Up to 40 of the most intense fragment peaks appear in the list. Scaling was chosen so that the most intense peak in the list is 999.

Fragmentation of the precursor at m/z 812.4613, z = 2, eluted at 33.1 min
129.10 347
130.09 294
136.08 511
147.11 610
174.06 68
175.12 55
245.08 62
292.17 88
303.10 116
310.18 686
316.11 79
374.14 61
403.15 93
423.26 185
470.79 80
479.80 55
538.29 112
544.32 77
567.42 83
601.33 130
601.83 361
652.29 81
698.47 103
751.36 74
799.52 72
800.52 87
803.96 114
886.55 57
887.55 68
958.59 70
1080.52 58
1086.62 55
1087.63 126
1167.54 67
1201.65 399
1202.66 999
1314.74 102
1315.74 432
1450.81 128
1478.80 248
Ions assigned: 129.10 = y(1)-H2O; 130.09 = y(1)-NH3; 136.08 = immonium Y; 147.11 = y(1); 245.08 = int. ED; 292.17 = y(2)-H2O; 310.18 = y(2); 316.11 = int. AED; 403.15 = int. SAED; 423.26 = y(3); 538.29 = y(4); 567.42 = b(5); 601.33 = b(11)++; 698.47 = b(6); 799.52 = b(7); 886.55 = b(8); 1086.62 = b(10); 1201.65 = b(11); 1314.74 = b(12)
Best match: VAK[Trimethyl]LLMTSAEDLYK
Confidence: 85%
Next best: anything else [15%]
PTMs: trimethylation on K3; Share of listed intensity explained: 54%; Protein: Myosin heavy chain isoform L (Mhc, A0A1B1NJ80); Location: 386-399; Measured neutral mass: 1622.908 Da; Order not fixed by the main ion series: V1-L5, A9-E10

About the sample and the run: Experimental condition: material: dried whole insect powder. Proteins were digested with trypsin. Tandem mass spectra were obtained on Q Exactive HF.